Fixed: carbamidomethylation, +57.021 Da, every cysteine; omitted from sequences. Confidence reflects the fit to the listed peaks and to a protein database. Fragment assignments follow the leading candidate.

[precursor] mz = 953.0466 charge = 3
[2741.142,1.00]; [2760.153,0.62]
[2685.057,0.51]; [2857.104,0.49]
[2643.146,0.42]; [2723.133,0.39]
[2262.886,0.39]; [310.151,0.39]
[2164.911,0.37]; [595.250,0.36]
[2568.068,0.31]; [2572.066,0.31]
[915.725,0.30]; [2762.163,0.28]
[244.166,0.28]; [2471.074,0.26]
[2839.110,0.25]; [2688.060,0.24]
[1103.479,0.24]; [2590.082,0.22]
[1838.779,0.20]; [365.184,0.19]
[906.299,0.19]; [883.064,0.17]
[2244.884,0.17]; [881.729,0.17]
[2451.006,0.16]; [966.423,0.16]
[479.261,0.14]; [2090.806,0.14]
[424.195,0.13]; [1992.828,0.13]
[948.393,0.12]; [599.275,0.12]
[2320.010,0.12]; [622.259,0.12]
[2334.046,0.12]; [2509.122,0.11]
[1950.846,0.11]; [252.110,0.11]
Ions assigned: 244.166 = y2 +PK, 595.250 = y5 +PSS[Phospho], 966.423 = y8 +ELE, 1103.479 = y9 +H, 2685.057 = y22, 310.151 = b3 +TAH, 424.195 = b4 +N, 906.299 = b8, 2262.886 = b19, 622.259 = b6-H3PO4, 2164.911 = b19-H3PO4, 2244.884 = b19-H2O
Best hit: TAHNS[Phospho]EADLEESFNEHELEPSS[Phospho]PK (70%); alternatively TAHNS[Phospho]EADLEESFNEHELEPS[Phospho]SPK (15%)
These differ only in where the modification sits.
Protein match: PHD finger protein 6 (PHF6, Q8IWS0) | Organism: Homo sapiens

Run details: Taxon: Homo sapiens. Enzyme used for proteolysis: trypsin. MS used: Q Exactive HF-X. Note that fragments of known charge are reported as if singly charged.